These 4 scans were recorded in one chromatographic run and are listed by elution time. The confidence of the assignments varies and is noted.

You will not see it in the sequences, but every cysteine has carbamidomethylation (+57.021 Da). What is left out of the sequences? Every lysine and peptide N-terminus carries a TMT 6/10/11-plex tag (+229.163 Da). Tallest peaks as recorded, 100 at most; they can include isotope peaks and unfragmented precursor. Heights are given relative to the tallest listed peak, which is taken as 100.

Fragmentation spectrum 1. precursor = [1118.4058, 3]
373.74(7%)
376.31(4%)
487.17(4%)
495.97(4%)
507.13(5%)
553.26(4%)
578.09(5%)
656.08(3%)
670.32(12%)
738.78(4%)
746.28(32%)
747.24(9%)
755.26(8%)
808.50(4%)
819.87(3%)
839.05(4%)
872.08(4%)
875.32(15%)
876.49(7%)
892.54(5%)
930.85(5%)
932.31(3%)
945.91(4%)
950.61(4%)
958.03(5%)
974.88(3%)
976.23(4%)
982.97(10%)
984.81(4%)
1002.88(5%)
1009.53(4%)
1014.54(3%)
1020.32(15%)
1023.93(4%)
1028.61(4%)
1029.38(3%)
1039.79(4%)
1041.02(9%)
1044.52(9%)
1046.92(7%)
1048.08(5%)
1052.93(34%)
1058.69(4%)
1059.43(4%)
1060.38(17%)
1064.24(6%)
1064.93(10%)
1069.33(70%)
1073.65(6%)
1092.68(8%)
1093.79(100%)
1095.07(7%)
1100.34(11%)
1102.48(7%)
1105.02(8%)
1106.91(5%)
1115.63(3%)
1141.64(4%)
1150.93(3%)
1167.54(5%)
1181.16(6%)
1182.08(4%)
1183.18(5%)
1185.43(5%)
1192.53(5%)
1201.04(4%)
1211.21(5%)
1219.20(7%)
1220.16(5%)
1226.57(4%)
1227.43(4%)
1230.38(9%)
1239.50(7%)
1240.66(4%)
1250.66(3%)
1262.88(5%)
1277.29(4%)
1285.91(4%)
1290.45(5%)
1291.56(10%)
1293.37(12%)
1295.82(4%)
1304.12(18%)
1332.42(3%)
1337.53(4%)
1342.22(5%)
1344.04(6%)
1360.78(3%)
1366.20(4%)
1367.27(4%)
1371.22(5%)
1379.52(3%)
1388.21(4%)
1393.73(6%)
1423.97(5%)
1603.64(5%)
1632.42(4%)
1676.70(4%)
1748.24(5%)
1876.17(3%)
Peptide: not identified

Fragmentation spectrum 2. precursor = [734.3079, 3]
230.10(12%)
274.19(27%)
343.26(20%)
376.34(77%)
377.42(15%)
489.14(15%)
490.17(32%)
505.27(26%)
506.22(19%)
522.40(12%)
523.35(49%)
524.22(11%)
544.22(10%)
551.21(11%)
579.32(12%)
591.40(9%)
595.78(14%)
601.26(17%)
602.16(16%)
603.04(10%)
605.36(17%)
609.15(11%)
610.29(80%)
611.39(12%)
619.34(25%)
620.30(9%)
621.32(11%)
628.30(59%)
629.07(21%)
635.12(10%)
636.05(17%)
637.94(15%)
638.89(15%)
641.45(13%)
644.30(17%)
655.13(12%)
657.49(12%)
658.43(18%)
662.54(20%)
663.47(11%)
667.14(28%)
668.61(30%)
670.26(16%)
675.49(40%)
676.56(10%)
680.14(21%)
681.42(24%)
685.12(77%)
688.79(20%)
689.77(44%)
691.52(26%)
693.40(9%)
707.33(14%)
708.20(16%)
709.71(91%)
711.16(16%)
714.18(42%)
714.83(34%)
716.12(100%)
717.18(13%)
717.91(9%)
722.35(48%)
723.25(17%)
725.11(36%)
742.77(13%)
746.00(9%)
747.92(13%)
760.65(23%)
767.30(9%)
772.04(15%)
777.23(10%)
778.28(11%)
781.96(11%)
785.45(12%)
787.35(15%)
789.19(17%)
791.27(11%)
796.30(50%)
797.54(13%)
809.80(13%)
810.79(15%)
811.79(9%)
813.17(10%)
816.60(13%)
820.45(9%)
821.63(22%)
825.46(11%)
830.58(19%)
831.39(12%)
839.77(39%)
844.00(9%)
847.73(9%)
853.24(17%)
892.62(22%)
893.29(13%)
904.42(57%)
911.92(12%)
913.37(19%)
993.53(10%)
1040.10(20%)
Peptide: not identified

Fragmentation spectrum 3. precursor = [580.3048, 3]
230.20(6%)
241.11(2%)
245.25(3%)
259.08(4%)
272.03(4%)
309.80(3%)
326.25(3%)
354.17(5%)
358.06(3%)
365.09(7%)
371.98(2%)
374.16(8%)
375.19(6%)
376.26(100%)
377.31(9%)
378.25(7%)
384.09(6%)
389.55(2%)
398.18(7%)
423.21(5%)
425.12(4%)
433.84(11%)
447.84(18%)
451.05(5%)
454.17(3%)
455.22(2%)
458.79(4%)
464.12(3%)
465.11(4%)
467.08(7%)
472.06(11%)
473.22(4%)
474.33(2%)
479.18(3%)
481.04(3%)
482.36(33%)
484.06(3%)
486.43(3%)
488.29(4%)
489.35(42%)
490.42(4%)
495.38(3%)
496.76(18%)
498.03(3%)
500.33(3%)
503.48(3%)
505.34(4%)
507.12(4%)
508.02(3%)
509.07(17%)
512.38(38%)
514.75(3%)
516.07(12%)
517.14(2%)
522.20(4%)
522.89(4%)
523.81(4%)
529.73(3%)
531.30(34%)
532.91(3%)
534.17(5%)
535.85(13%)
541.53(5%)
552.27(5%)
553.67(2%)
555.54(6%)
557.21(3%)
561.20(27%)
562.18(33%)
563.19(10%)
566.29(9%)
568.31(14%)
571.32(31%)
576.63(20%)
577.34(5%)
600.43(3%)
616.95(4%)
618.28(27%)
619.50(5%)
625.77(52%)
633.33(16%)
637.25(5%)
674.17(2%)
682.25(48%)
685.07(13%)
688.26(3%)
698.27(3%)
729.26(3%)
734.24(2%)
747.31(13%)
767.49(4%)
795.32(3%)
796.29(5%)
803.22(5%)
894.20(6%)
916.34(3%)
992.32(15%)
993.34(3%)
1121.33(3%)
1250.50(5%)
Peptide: SSSDTSTPEELK, probability 75% or none of these, probability 25%
Ion assignments:
374.16,y4++
376.26,y1+
377.31,y1+ 13C
489.35,y2+
490.42,y2+ 13C
496.76,b8++
561.20,b9++
618.28,y3+
625.77,b10++
682.25,b11++
747.31,y4+
992.32,b8+
993.34,b8+ 13C
1121.33,b9+
1250.50,b10+

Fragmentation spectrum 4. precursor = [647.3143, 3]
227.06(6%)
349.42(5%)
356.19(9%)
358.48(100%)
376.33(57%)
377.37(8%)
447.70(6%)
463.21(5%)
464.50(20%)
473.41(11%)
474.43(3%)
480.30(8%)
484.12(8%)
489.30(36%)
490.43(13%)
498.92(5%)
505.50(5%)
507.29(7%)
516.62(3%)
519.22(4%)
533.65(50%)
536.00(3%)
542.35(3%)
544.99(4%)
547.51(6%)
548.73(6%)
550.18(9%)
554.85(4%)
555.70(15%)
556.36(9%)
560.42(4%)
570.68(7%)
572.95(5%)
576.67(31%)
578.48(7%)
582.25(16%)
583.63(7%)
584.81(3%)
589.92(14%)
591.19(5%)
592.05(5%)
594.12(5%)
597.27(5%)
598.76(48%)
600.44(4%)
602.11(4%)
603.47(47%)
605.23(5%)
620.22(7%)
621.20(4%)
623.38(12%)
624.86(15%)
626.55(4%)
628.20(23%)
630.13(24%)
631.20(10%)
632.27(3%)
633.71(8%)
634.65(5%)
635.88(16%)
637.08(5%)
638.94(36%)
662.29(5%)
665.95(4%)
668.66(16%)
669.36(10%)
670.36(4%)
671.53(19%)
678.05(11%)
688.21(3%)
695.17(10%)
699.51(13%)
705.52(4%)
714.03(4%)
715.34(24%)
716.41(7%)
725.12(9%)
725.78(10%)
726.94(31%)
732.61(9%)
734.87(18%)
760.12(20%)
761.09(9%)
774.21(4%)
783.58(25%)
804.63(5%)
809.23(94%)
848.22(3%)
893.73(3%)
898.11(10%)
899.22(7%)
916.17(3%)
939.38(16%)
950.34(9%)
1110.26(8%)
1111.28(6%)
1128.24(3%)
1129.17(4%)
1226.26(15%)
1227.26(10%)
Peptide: unassigned

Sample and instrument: Taxon: Homo sapiens. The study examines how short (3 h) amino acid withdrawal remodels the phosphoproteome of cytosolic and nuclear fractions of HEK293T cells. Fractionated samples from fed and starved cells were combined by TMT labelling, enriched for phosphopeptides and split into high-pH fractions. Sample conditions: strain: HEK293T; material: cells; extract: phosphopeptide enrichment (Fe-NTA); fraction: 2. Proteolysis: trypsin. The fragmentation method was CID, and the measurements were made on Orbitrap Fusion Lumos. The fragment scans are low resolution (about ±0.5 m/z).